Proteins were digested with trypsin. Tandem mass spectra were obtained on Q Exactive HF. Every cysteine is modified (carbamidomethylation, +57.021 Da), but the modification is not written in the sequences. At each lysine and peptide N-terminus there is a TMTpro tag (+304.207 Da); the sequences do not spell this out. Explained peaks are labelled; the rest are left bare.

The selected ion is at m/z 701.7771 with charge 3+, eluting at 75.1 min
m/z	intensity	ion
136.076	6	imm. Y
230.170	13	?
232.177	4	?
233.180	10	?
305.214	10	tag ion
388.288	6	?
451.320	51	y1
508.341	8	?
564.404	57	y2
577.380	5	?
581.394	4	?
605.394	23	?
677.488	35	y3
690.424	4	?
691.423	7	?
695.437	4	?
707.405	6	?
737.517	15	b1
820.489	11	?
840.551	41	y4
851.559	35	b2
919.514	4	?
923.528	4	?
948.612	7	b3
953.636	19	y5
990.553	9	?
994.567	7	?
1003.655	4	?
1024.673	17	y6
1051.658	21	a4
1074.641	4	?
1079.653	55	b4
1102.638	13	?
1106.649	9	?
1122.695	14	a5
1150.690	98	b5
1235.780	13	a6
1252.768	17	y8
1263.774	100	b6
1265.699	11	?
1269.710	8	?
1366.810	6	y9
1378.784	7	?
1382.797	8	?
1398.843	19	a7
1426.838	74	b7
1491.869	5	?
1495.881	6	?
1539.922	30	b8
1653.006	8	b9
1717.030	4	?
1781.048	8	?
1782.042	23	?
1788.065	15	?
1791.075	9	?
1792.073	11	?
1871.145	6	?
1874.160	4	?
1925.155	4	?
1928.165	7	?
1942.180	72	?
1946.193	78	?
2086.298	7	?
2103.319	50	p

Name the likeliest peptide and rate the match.
* KNPMALYILK	confident, 99%